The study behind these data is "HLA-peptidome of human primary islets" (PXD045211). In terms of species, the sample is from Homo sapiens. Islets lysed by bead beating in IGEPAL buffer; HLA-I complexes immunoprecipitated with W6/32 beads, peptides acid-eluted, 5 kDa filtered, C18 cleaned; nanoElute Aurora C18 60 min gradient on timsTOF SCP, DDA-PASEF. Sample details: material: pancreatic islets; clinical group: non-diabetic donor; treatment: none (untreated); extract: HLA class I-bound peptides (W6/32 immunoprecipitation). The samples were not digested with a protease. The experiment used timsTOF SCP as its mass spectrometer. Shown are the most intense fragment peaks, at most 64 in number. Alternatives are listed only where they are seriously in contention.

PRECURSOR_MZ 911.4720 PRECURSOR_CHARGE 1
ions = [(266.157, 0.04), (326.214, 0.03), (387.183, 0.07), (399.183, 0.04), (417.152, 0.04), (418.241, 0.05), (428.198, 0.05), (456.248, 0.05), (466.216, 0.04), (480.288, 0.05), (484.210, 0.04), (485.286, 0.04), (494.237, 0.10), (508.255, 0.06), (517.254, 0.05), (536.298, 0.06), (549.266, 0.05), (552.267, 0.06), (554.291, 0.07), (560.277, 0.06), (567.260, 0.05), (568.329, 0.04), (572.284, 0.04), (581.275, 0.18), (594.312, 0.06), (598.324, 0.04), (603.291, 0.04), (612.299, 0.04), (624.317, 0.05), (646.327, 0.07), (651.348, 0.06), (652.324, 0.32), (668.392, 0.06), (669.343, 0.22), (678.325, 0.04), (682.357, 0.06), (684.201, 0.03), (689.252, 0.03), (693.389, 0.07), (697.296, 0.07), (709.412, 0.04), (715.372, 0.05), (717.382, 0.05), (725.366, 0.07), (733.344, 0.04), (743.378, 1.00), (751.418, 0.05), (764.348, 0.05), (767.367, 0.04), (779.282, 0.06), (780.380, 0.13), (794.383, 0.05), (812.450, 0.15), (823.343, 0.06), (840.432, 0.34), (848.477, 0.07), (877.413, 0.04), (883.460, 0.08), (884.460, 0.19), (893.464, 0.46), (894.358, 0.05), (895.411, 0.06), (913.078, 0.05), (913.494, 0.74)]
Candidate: APPPMSAQL
Conf.: confident, 99%
Mods: none
Molecular formula: C40H66N10O12S
Error: +7.1 ppm
Matched intensity: 44%
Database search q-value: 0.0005
Source protein: Splicing factor 3B subunit 2 (SF3B2, Q13435)
Residues: 79-87
Taxon: Homo sapiens
Stretches of unproven order: none
Ion assignments: 743.378 = y7, 893.464 = p-H2O, 840.432 = y8, 652.324 = b7, 581.275 = b6, 780.380 = b8, 494.237 = b5, 646.327 = y6, 725.366 = y7-H2O, 549.266 = y5, 624.317 = a7, 418.241 = y4, 266.157 = b3